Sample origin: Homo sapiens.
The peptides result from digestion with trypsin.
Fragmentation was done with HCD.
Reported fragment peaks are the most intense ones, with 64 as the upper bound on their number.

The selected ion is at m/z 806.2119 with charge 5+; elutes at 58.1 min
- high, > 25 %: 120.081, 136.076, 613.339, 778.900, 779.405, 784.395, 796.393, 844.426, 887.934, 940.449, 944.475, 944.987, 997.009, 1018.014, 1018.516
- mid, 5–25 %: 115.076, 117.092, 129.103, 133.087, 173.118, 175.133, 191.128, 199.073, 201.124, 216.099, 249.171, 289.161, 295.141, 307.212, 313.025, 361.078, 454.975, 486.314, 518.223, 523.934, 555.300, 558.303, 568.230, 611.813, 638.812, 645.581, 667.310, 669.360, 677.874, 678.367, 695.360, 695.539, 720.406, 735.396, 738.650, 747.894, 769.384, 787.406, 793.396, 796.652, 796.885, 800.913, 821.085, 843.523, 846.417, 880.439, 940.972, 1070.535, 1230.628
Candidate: MQMHSLRLLSQNQPSQIFLSMSDNFRPVQPLNNR
Est. probability: 0.90
Mods: none; Chemical formula: C173H280N54O51S3; Monoisotopic mass: 4026.0139 Da; Error: +2.3 ppm; Share of listed intensity explained: 54%; From protein: Carbonic anhydrase-related protein 10 (CA10, Q9NS85); Residues whose order the peaks leave open: M1-Q13, P14-Q16, N24-Q29, P30-N32, N33-R34
Fragment ions:
120.081 immonium F
201.124 int SL
216.099 int SQ
289.161 y(2)
613.339 y(5)
669.360 y(11)-NH3²⁺
677.874 y(11)²⁺
735.396 y(12)²⁺
778.900 y(13)²⁺
779.405 y(13)²⁺ M+1
784.395 b(13)²⁺
844.426 y(14)²⁺
887.934 y(15)²⁺
940.449 b(16)²⁺
944.475 y(16)²⁺
997.009 b(17)²⁺
1018.014 y(17)²⁺
1018.516 y(17)²⁺ M+1
1070.535 b(18)²⁺
1230.628 y(21)²⁺